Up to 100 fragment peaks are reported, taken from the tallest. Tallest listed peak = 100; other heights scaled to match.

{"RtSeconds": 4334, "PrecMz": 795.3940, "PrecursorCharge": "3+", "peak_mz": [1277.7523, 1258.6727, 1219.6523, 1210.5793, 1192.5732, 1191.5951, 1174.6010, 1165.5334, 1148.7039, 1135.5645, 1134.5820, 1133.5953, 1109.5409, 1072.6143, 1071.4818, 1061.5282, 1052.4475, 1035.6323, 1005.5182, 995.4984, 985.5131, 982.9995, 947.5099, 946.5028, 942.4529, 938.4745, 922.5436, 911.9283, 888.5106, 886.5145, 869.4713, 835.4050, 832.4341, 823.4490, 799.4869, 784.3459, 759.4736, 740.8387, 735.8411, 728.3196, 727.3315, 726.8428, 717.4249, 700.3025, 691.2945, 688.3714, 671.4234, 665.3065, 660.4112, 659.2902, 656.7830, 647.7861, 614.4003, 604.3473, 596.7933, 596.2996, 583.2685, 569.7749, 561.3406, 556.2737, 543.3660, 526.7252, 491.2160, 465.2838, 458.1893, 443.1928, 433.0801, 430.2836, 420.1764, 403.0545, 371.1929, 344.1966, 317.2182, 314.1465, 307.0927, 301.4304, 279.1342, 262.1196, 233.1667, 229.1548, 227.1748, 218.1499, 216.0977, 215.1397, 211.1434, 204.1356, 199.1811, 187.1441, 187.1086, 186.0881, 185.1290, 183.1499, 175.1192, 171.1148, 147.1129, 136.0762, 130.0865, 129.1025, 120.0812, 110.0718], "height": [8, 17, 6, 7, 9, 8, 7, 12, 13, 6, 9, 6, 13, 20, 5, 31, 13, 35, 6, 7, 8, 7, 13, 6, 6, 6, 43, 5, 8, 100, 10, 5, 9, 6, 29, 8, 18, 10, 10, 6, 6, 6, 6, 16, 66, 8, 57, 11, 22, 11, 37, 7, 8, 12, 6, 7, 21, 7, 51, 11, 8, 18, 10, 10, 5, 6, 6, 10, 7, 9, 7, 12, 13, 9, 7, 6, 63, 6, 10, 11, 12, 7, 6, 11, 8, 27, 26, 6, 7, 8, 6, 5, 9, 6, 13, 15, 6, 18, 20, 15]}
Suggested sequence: [+27.9949]-YDLAAHHSELM[+15.9949]SVSQGAIAALR
Chance of being right: 0.80
Precursor neutral mass: 2383.160 Da
Matched peaks:
175.1192  y1
430.2836  y4
543.3660  y5
614.4003  y6
671.4234  y7
799.4869  y8
886.5145  y9
1072.6143  y11
1219.6523  y12
982.9995  y19++
307.0927  b2
420.1764  b3
491.2160  b4
1052.4475  b9
526.7252  b9++
1165.5334  b10
583.2685  b10++
656.7830  b11++
700.3025  b12++
938.4745  y18-H2O++
647.7861  b11-H2O++
691.2945  b12-H2O++
740.8387  b13-H2O++
784.3459  b14-H2O++
371.1929  internal-DLAA
110.0718  imm(H)
136.0762  imm(Y)

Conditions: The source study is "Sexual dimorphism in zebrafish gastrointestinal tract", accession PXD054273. Sample organism: Danio rerio. The sample: material: gastrointestinal tract. The proteins were cleaved with trypsin. The spectra come from Q Exactive HF, and fragmentation was by HCD.